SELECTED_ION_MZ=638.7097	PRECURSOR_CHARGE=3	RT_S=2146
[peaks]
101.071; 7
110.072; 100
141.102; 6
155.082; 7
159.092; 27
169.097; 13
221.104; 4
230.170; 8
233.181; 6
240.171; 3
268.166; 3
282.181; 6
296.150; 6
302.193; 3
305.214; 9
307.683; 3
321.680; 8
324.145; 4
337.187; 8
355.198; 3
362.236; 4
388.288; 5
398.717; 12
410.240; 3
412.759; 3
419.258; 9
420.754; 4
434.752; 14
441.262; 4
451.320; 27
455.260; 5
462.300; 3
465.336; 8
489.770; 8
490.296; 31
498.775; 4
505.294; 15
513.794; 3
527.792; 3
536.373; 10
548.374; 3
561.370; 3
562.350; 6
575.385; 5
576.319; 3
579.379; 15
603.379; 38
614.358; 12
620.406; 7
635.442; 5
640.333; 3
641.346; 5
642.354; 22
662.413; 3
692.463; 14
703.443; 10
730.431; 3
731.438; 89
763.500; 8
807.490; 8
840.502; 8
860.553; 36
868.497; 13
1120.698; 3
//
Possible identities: {"[TMTpro]-NALQHWPALQK[TMTpro]": 0.99}
Modified residues: a TMTpro tag on the N-terminus and a TMTpro tag on K11; Formula: C76[13C]14H142N20[15N]4O21; Bonds covered: 10 of 10; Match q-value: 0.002; Order taken from the database: none
Assignments: Q immonium 101.071, H immonium 110.072, int(PA-CO) 141.102, W immonium 159.092, int(PA) 169.097, int(PAL) 282.181, int(HW-CO) 296.150, intact tag 305.214, int(HW) 324.145, int(PALQ) 410.240, b1 419.258, b5++ 434.752, y1 451.320, a2 462.300, b2 490.296, b6++ 527.792, y2-H2O 561.370, y2-NH3 562.350, a3 575.385, b7++ 576.319, y2 579.379, b3 603.379, y3 692.463, a4 703.443, b4 731.438, y4 763.500, a5 840.502, y5 860.553, b5 868.497

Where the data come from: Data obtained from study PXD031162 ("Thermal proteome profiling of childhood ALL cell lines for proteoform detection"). Sample: Homo sapiens. Peptides were produced with trypsin as the protease. Setup: Q Exactive HF, HCD.